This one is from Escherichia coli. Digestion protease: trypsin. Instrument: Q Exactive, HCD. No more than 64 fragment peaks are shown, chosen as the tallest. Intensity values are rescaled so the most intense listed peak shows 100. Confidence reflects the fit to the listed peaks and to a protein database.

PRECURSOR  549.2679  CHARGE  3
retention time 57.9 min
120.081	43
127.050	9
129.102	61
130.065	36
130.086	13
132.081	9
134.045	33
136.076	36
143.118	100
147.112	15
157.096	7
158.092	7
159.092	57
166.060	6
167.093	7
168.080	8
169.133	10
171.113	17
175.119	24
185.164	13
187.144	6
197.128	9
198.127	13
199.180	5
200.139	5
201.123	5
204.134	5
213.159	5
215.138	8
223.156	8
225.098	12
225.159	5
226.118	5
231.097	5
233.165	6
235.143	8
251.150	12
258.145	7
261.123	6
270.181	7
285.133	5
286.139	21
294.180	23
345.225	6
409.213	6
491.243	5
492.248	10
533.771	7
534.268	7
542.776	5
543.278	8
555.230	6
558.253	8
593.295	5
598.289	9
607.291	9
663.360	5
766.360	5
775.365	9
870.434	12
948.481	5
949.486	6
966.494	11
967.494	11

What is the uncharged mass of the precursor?
The m/z less the proton mass (1.00728), all multiplied by 3, is 1644.782 Da.

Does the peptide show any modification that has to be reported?
Yes. Modification list: carbamidomethylation on the N-terminus.

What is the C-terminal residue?
D, that is, aspartate.

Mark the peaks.
y1 +D at 134.045; b1 +[+57.0215]-I at 171.113; b2 +D at 286.139; b4 +KE at 543.278; b8(2+) at 492.248; b9(2+) +T at 542.776; b10(2+) +E at 607.291; b9-18(2+) at 533.771; b9-17(2+) at 534.268; b10-18(2+) at 598.289; a1 at 143.118; a2 at 258.145; imm(F) at 120.081; imm(W) at 159.092

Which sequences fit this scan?
[+57.0215]-IDKEGVFHTEWLD
ID confidence: probable, 85%
Alternatives: anything else [unlikely, 15%]

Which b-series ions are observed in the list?
b1, b2, b4, b8, b9 and b10.

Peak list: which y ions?
y1.